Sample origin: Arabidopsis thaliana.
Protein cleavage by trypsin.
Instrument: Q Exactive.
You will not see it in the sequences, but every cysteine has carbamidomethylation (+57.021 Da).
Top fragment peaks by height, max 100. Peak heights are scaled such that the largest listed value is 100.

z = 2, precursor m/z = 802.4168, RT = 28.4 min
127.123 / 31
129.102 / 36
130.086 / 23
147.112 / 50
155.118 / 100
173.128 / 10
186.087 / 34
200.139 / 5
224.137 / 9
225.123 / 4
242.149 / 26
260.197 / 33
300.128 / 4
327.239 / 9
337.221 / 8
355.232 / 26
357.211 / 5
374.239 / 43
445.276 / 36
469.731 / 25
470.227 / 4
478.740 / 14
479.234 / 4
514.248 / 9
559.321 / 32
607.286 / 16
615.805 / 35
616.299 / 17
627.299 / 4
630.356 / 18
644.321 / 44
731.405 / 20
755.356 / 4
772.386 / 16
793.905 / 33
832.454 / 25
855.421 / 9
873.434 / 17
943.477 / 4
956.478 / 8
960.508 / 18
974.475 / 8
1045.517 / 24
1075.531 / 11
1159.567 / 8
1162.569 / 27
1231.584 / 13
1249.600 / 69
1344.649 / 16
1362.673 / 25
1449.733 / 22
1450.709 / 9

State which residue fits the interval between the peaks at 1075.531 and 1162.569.
The residue matching the gap of 87.038 is serine (S), residue mass 87.032.

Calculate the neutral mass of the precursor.
M = (m/z − 1.00728) × 2 = 1602.819 Da.

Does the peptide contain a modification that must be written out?
Yes. Present: an acetaldehyde adduct on the N-terminus.

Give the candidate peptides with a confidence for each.
1. (+26)-KSISSDQTTANANIK, probability 0.90

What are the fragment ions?
147.112 is y1, 260.197 is y2, 374.239 is y3, 445.276 is y4, 559.321 is y5, 630.356 is y6, 731.405 is y7, 832.454 is y8, 960.508 is y9, 1075.531 is y10, 1162.569 is y11, 1249.600 is y12, 1362.673 is y13, 1449.733 is y14, 155.118 is b1, 242.149 is b2, 355.232 is b3, 644.321 is b6, 772.386 is b7, 873.434 is b8, 974.475 is b9, 1045.517 is b10, 1159.567 is b11, 615.805 is b12++, 1344.649 is b13, 129.102 is y1-H2O, 130.086 is y1-NH3, 357.211 is y3-NH3, 943.477 is y9-NH3, 1231.584 is y12-H2O, 616.299 is y12-H2O++, 224.137 is b2-H2O, 225.123 is b2-NH3, 337.221 is b3-H2O, 627.299 is b6-NH3, 755.356 is b7-NH3, 855.421 is b8-H2O, 956.478 is b9-H2O, 478.740 is b9-H2O++, 479.234 is b9-NH3++, 514.248 is b10-H2O++, 607.286 is b12-NH3++, 127.123 is a1, 327.239 is a3, 793.905 is parent-NH3++, 186.087 is int AN, 300.128 is int NAN

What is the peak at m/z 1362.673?
The ion observed at m/z 1362.673 is y13. It represents the last 13 residues (ISSDQTTANANIK), charge 1+.

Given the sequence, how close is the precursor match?
The computed m/z is 802.4179; the error is therefore -1.4 ppm.

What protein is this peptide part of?
Ras-related protein RABA2a (RABA2A, O04486), residues 180 to 194; the same sequence is also encoded elsewhere (other genes: 1).

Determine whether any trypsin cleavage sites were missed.
Uncut after K1; total 1.